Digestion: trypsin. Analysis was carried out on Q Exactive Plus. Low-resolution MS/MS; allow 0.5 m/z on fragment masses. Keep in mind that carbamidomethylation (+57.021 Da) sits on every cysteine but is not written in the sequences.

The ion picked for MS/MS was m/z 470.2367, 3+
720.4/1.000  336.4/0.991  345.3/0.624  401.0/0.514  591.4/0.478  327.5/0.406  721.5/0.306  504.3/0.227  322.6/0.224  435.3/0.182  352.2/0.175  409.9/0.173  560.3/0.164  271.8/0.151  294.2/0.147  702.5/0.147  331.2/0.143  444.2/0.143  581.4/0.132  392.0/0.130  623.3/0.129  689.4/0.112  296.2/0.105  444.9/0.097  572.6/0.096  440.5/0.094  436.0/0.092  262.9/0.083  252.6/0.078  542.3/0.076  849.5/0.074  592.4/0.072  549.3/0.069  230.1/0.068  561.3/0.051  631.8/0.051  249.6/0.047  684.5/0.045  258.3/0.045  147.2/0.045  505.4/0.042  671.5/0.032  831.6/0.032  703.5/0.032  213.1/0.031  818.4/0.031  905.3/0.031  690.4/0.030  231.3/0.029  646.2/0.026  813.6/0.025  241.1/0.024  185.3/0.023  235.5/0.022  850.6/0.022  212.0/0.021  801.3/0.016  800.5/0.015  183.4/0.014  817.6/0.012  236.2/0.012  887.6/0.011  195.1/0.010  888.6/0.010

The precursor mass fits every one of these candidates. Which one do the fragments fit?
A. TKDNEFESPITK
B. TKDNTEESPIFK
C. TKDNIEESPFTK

B - TKDNTEESPIFK. Matched b and y ions: 6 for A, 16 for B and 6 for C.

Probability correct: 99%
Marked peaks: y1 = 147.2, b2-17 = 213.1, y2 = 294.2, y5(2+) = 296.2, b6-18(2+) = 336.4, b6(2+) or b3 = 345.3, b7(2+) = 409.9, b8-18(2+) = 444.2, y4 = 504.3, y4 M+1 = 505.4, b5-18 = 542.3, b10-18(2+) = 549.3, b5 = 560.3, b5 M+1 = 561.3, y10-18(2+) = 581.4, y5 = 591.4, y5 M+1 = 592.4, b11(2+) = 631.8, b6 = 689.4, b6 M+1 = 690.4, y6 = 720.4, y6 M+1 = 721.5, b7 = 818.4, y7 = 849.5, y7 M+1 = 850.6, b8 = 905.3